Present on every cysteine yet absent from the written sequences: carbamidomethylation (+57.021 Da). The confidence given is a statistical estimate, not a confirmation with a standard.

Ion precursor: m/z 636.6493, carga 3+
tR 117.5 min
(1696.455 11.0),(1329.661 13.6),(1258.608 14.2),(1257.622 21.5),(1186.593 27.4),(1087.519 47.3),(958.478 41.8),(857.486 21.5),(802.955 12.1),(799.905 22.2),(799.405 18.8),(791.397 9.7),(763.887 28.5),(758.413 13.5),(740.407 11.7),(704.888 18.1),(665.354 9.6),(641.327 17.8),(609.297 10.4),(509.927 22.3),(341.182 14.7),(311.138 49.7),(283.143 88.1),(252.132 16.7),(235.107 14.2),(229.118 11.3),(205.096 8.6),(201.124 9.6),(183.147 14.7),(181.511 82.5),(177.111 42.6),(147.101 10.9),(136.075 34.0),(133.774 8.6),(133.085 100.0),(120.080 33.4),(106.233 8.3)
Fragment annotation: 740.407: y(6), 958.478: y(8), 1087.519: y(9), 1186.593: y(10), 1257.622: y(11), 763.887: y(14)++, 799.405: y(15)++, 311.138: b(2), 283.143: a(2), 201.124: internal-LS, 229.118: internal-VE, 235.107: internal-YA, 341.182: internal-APTA, 120.080: imm. F, 136.075: imm. Y, 799.905: y(15)++ M+1
Sequence: FYAPTAAVESMVEHLSR [high, 99%]
PTMs: none
Molecular formula: C85H130N22O26S
Monoisotopic mass: 1906.9247 Da
Mass error: +0.7 ppm
Protein match: Small ribosomal subunit protein bS6m (MRPS6, P82932)
Position in protein: 68-84
Peptide ends: one end was not made by the enzyme
Residues whose order the peaks leave open: F1-Y2, P4-A6, S10-M11, V12-R17

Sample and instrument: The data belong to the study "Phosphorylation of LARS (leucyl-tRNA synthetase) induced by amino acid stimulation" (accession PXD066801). Source species: Homo sapiens. Sample details: strain: HEK293T; material: cells; genotype: overexpression of FLAG-tagged LARS; extract: anti-FLAG affinity purification, in-gel digest of LARS band. The sample was digested using trypsin. The spectra were recorded on Orbitrap Eclipse.